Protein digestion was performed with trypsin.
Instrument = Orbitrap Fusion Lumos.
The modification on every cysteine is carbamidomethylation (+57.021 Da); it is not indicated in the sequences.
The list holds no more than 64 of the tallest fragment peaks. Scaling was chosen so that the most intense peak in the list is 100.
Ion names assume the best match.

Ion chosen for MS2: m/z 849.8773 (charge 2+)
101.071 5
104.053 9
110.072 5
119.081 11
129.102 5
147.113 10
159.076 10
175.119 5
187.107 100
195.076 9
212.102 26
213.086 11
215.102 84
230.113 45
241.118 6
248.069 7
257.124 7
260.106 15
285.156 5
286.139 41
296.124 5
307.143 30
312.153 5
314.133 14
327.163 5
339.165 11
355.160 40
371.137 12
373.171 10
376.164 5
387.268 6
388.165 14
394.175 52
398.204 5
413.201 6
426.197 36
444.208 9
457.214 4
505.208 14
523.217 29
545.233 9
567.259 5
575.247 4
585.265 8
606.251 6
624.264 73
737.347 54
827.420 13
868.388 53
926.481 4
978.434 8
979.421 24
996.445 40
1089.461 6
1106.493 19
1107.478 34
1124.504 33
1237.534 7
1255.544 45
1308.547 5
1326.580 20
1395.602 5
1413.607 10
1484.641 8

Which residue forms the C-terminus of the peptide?
Lysine [K].

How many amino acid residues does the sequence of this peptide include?
A total of 15 residues.

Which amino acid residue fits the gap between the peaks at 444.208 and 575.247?
Subtraction gives 131.039, which matches the residue mass of methionine (M) (131.040).

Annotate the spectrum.
147.113 [y1]; 307.143 [y2]; 394.175 [y3]; 523.217 [y4]; 624.264 [y5]; 737.347 [y6]; 868.388 [y7]; 996.445 [y8]; 1124.504 [y9]; 1255.544 [y10]; 1326.580 [y11]; 1413.607 [y12]; 1484.641 [y13]; 215.102 [b2]; 286.139 [b3]; 373.171 [b4]; 444.208 [b5]; 575.247 [b6]; 129.102 [y1-H2O]; 376.164 [y3-H2O]; 505.208 [y4-H2O]; 606.251 [y5-H2O]; 978.434 [y8-H2O]; 979.421 [y8-NH3]; 1106.493 [y9-H2O]; 1107.478 [y9-NH3]; 1237.534 [y10-H2O]; 1395.602 [y12-H2O]; 355.160 [b4-H2O]; 426.197 [b5-H2O]; 187.107 [a2]; 159.076 [internal-AS]; 212.102 [internal-ASA-H2O]; 230.113 [internal-ASA]; 248.069 [internal-SC]; 257.124 [internal-QQ]; 260.106 [internal-MQ]; 388.165 [internal-MQQ]; 101.071 [immonium Q]; 104.053 [immonium M]

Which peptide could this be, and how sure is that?
DVASAMQQMLTESCK 99%